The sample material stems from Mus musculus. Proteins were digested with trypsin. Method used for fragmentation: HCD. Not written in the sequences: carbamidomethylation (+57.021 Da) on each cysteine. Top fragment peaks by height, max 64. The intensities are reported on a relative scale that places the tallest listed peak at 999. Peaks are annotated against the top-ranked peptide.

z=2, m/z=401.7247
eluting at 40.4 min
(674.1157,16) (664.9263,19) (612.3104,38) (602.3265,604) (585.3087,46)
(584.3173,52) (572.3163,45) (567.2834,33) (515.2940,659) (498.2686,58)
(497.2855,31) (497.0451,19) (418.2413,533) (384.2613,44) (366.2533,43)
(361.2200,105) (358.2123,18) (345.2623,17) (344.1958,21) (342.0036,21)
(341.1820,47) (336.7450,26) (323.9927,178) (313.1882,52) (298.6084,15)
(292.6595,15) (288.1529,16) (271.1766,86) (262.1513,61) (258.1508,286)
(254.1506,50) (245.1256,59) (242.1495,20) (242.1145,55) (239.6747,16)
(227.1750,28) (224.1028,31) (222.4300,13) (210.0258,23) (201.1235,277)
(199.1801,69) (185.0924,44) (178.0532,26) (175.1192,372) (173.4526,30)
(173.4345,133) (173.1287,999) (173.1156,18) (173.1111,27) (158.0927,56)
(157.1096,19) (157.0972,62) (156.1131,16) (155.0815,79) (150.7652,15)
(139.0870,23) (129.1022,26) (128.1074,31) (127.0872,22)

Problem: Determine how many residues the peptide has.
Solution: Its length is 8 residues.

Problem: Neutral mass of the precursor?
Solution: 801.435 Da, calculated as (m/z − 1.00728) × 2.

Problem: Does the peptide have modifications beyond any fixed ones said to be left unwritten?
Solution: No, none to report.

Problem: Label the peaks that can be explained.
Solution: y1 +R at 175.12; y2 +S at 262.15; y3 +V at 361.22; y4 +G at 418.24; y5 +P at 515.29; y5²⁺ at 258.15; y6 +S at 602.33; y7²⁺ +L at 358.21; b2 +SL at 201.12; b3 +S at 288.15; y1-H2O at 157.11; y1-NH3 at 158.09; y2-NH3 at 245.13; y3-NH3 at 344.20; y5-H2O at 497.29; y5-NH3 at 498.27; y6-H2O at 584.32; y6-H2O²⁺ at 292.66; a2 at 173.13; internal-PG-CO at 127.09; internal-GV-CO at 129.10; internal-PG at 155.08; internal-GV at 157.10; internal-SP at 185.09; internal-SPG-H2O at 224.10; internal-SPG at 242.11; internal-PGV at 254.15; internal-SPGV at 341.18

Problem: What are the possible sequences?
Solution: SLSPGVSR (very strong)

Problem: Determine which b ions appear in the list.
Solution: b2 and b3.